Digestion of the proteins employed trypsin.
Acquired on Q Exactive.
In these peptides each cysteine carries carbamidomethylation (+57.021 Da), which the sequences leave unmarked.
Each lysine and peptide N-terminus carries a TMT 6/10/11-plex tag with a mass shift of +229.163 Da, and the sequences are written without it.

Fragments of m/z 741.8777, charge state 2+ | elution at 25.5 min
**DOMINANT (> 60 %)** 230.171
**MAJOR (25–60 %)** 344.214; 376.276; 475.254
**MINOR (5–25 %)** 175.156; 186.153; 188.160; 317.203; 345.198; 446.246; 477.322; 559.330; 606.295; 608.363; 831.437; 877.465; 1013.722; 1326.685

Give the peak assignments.
whole tag (230.17) | y1 (376.28) | b1 (344.21) | b2 (475.25) | y6 (877.47) | b3 (606.30) | y3 (608.36) | y2 (477.32)

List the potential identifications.
NMMPGDMTK
P(correct): 99%